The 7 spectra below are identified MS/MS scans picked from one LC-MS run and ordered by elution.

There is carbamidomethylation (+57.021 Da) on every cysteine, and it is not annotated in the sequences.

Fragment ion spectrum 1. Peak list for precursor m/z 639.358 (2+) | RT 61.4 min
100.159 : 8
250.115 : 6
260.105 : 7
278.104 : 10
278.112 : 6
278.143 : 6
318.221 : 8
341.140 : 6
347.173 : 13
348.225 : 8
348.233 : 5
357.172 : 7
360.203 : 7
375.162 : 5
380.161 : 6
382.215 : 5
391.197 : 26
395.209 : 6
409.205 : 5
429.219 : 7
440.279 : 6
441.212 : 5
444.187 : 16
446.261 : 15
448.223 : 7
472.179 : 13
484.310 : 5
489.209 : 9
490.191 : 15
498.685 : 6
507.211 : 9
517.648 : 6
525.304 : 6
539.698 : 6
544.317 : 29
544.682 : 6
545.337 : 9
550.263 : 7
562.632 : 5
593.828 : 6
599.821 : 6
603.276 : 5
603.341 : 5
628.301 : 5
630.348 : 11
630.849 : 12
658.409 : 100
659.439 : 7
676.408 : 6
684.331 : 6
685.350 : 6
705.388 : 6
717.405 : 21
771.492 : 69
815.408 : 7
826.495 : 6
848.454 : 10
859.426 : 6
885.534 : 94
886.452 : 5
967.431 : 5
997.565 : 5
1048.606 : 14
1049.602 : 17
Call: GATYNIIVEAVK
How sure: 0.99
Next best: none
Formula: C58H96N14O18; Calculated mass: 1276.7027 Da; Share of listed intensity explained: 54%; Cleavages seen: 6 of 11; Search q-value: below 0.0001
Annotated peaks: 250.12 (internal YN-CO), 278.11 (internal YN), 375.16 (b4-H2O), 391.20 (internal YNI), 446.26 (y4), 489.21 (b5-H2O), 490.19 (b5-NH3), 507.21 (b5), 545.34 (y5), 603.28 (b6-NH3), 630.35 (parent-H2O^2), 630.85 (parent-NH3^2), 658.41 (y6), 771.49 (y7), 885.53 (y8), 1048.61 (y9), 1049.60 (y9 isotope)

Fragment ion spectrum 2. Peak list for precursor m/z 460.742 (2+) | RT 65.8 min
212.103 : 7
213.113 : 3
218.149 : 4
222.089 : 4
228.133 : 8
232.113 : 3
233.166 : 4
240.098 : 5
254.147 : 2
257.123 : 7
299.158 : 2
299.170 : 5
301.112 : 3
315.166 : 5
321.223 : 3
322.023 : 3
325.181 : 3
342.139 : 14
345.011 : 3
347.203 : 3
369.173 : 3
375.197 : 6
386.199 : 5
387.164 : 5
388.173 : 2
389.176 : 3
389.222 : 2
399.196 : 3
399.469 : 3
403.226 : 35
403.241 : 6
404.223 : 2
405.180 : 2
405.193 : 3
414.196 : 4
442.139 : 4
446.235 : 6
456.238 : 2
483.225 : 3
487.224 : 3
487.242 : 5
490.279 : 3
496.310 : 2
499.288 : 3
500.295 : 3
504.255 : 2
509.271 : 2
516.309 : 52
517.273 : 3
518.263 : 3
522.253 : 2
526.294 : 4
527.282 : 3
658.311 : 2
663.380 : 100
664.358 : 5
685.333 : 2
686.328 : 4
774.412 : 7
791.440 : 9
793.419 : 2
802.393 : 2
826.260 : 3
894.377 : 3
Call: EQFLQQK
How sure: 0.95
Next best: none
Formula: C41H65N11O13; Calculated mass: 919.4763 Da; Share of listed intensity explained: 56%; Cleavages seen: 4 of 6; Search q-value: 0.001; Species: Bos taurus
Annotated peaks: 240.10 (b2-H2O), 257.12 (internal QQ), 386.20 (y3-NH3), 387.16 (b3-H2O), 403.23 (y3), 405.18 (b3), 499.29 (y4-NH3), 516.31 (y4), 517.27 (internal QFLQ), 518.26 (b4), 663.38 (y5), 774.41 (y6-NH3), 791.44 (y6)

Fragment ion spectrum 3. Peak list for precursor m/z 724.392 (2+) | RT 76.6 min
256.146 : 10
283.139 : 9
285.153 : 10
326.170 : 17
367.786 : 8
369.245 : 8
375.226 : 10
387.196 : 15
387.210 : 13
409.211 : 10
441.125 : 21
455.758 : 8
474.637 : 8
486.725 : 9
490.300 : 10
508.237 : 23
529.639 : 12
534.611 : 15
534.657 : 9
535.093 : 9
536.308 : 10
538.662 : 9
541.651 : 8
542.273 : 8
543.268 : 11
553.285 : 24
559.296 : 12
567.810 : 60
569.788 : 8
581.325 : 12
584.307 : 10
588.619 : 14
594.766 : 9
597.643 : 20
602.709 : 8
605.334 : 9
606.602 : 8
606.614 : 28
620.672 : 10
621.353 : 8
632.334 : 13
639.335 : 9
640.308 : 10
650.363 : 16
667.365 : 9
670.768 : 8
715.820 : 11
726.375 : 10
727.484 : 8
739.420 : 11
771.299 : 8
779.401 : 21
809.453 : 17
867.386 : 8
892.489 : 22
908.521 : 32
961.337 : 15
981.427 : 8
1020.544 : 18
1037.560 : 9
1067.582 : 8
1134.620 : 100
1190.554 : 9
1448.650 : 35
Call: ALEPEVAALYFPK
How sure: 0.90
Next best: none
Formula: C70H106N14O19; Calculated mass: 1446.7759 Da; Share of listed intensity explained: 34%; Cleavages seen: 5 of 12; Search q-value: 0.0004; Species: Bos taurus
Annotated peaks: 326.17 (internal PEV), 559.30 (y10-NH3^2), 567.81 (y10^2), 581.33 (internal PEVAAL), 632.33 (y11^2), 639.34 (b6), 650.36 (y5-NH3), 809.45 (y7), 908.52 (y8), 1020.54 (y9-NH3), 1037.56 (y9), 1134.62 (y10)

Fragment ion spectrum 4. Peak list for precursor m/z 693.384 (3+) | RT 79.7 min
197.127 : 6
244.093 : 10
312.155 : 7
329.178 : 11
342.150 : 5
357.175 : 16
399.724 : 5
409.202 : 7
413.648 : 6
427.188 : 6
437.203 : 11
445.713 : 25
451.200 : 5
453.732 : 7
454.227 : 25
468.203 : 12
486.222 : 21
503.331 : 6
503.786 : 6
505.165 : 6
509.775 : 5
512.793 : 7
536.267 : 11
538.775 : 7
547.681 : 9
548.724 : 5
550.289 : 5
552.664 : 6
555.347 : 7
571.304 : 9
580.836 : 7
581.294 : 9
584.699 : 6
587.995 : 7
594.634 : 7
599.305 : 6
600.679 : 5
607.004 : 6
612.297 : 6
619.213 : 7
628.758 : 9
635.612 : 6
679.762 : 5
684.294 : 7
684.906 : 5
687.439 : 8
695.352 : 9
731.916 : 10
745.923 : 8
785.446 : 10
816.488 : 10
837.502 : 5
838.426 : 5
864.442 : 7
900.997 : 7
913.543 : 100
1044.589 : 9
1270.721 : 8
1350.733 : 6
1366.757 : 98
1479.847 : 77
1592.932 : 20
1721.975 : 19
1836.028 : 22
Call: ELNEILPNLEPEALSLRK
How sure: 0.99
Next best: none
Formula: C92H156N24O30; Calculated mass: 2077.1419 Da; Share of listed intensity explained: 62%; Cleavages seen: 9 of 17; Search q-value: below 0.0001; Species: Bos taurus
Annotated peaks: 244.09 (internal NE), 329.18 (a3), 357.18 (b3), 454.23 (internal PNLE), 468.20 (b4-H2O), 486.22 (b4), 503.33 (y4), 512.79 (y9-H2O^2), 571.30 (a5), 581.29 (b5-H2O), 599.31 (b5), 687.44 (y6), 695.35 (b6-NH3), 731.92 (y13-NH3^2), 816.49 (y7), 913.54 (y8), 1366.76 (y12), 1479.85 (y13), 1592.93 (y14), 1721.98 (y15), 1836.03 (y16)

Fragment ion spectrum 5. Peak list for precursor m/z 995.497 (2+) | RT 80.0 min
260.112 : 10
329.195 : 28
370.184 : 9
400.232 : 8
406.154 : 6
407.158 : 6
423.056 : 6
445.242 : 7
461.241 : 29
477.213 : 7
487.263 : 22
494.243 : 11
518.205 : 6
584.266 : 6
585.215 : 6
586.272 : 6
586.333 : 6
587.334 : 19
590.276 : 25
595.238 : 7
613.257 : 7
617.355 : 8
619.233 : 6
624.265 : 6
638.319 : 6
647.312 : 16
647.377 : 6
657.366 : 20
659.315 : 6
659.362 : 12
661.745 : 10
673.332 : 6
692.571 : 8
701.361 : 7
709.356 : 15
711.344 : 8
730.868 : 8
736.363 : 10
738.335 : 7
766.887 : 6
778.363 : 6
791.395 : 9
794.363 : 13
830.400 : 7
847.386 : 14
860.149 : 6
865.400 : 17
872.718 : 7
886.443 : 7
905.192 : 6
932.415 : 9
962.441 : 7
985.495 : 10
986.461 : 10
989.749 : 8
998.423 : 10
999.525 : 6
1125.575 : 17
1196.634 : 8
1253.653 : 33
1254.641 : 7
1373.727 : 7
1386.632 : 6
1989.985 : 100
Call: AFLEEFGAEPELAVSAPGR
How sure: 0.99
Next best: none
Formula: C90H136N22O29; Calculated mass: 1988.9844 Da; Share of listed intensity explained: 48%; Cleavages seen: 11 of 18; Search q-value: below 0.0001; Species: Bos taurus
Annotated peaks: 329.20 (y3), 400.23 (y4), 461.24 (b4), 487.26 (y5), 586.33 (y6), 590.28 (b5), 657.37 (y7), 794.36 (b7), 847.39 (b8-H2O), 865.40 (b8), 886.44 (y17^2), 1125.58 (y11), 1196.63 (y12), 1253.65 (y13), 1386.63 (b13-H2O), 1989.99 (parent)

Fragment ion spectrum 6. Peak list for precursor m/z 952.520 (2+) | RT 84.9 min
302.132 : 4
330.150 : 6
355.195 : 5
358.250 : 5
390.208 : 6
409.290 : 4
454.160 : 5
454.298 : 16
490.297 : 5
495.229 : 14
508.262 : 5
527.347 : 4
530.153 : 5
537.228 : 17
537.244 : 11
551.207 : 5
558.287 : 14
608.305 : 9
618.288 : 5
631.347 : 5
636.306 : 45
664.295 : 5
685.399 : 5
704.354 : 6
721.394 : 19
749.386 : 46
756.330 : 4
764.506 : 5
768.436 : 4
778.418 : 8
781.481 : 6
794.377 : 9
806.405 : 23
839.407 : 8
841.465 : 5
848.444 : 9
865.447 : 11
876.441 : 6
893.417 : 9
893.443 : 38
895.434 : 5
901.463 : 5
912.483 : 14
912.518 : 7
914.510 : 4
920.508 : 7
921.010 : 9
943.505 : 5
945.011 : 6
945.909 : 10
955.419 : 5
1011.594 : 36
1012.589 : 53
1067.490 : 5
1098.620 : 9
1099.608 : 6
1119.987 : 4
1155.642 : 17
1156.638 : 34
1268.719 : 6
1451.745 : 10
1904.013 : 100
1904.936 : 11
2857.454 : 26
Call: LFEM(+15.99)VLGSPPYTVPLPK
How sure: 0.90
Next best: none
Formula: C91H142N18O24S; Calculated mass: 1903.0165 Da; Share of listed intensity explained: 50%; Cleavages seen: 7 of 16; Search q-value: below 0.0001; Species: Bos taurus
Annotated peaks: 355.20 (internal LGSP), 390.21 (b3), 454.30 (y4), 537.24 (b4), 618.29 (b5-H2O), 636.31 (b5), 721.39 (a6), 749.39 (b6), 778.42 (a7), 806.41 (b7), 865.45 (a8), 893.44 (b8), 943.51 (parent-H2O^2), 1011.59 (y9), 1098.62 (y10), 1155.64 (y11), 1268.72 (y12), 1904.01 (parent)

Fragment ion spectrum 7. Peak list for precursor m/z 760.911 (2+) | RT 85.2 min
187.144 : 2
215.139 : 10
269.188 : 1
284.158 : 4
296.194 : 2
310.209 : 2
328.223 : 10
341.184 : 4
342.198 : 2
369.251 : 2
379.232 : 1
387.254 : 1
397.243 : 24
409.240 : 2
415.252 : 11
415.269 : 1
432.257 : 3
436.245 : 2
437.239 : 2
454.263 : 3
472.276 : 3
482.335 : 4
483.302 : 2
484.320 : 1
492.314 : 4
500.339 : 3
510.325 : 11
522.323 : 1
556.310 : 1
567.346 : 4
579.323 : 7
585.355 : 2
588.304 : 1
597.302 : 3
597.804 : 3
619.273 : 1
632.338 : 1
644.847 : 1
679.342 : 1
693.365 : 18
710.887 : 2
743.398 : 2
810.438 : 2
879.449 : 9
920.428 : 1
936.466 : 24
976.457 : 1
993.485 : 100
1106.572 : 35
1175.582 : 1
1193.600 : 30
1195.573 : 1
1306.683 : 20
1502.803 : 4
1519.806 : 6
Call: TLLSIGGWNFGTVR
How sure: 0.99
Next best: none
Formula: C70H109N19O19; Calculated mass: 1519.8147 Da; Share of listed intensity explained: 83%; Cleavages seen: 9 of 13; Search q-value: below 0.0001; Species: Bos taurus
Annotated peaks: 187.14 (a2), 215.14 (b2), 310.21 (b3-H2O), 328.22 (b3), 397.24 (b4-H2O), 415.25 (b4), 432.26 (y4), 510.33 (b5-H2O), 567.35 (b6-H2O), 579.32 (y5), 585.36 (b6), 588.30 (y11-H2O^2), 597.30 (y11^2), 597.80 (y11^2 isotope), 644.85 (y12-H2O^2), 693.37 (y6), 810.44 (b8-H2O), 879.45 (y7), 936.47 (y8), 976.46 (y9-NH3), 993.49 (y9), 1106.57 (y10), 1175.58 (y11-H2O), 1193.60 (y11), 1306.68 (y12)

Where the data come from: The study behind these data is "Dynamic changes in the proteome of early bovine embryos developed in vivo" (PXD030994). In terms of species, the sample is from Bos taurus. The digest was prepared with trypsin. Spectra were acquired on timsTOF Pro.